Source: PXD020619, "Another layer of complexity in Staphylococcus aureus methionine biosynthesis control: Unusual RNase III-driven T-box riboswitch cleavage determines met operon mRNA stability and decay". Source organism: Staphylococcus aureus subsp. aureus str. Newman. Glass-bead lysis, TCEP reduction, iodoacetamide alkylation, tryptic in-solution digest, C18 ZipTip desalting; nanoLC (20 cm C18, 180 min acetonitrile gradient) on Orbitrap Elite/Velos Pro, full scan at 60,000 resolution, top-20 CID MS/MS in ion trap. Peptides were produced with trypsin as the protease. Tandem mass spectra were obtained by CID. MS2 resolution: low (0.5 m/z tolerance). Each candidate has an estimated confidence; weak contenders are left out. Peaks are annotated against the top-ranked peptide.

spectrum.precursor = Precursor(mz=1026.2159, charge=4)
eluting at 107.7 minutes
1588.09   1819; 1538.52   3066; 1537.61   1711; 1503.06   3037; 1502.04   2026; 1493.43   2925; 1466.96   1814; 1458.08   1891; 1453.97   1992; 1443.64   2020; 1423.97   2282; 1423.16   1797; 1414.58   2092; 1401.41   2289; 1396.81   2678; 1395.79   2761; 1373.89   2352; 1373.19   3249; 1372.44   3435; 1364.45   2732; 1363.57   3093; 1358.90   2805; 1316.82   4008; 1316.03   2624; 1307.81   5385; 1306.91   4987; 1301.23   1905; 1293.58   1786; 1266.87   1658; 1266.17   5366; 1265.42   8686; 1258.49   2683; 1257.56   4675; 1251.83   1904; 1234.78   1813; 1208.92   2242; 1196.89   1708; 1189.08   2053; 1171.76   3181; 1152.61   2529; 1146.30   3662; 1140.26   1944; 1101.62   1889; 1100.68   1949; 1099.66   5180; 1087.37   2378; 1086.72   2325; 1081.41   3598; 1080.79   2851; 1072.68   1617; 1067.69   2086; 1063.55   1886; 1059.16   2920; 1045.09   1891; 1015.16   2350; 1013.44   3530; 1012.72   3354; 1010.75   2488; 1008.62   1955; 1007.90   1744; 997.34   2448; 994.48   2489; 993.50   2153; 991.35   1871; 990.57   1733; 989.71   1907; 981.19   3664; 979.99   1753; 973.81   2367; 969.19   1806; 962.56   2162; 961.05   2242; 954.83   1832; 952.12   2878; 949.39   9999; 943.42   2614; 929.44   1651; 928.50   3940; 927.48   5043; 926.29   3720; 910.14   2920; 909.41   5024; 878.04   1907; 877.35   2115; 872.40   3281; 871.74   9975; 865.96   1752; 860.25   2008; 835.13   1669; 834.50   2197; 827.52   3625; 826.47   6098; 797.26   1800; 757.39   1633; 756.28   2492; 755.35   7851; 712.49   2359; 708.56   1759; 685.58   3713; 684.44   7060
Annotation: 949.39 (y25 3+ or b25 3+), 755.35 (y6), 684.44 (y5), 826.47 (y7), 1099.66 (y10), 927.48 (y8), 1257.56 (y12 or b12), 685.58 (y5 iso1), 981.19 (b17 2+), 827.52 (y7 iso1), 1316.03 (b23 2+), 1152.61 (y11-H2O), 756.28 (y6 iso1), 994.48 (b10-NH3), 993.50 (b10-H2O), 1443.64 (b13), 1100.68 (y10 iso1), 1045.09 (b18 2+), 1466.96 (b26 2+), 1423.16 (b25 2+ or y25 2+), 1007.90 (y19 2+)
Matches: {"IGETHEGASQ(deam)MDWMEQEQDRGITITSAATTAAWEGHR": "45%", "IGETHEGASQMDWMEQ(deam)EQDRGITITSAATTAAWEGHR": "15%", "IGETHEGASQMDWMEQEQ(deam)DRGITITSAATTAAWEGHR": "15%", "IGETHEGASQMDWMEQEQDRGITITSAATTAAWEGHR at M+1": "5%"}
From protein: Elongation factor G (fusA, A6QEJ9)
Location: 40-76
Taxon: Staphylococcus aureus
Observed mass: 4100.834 Da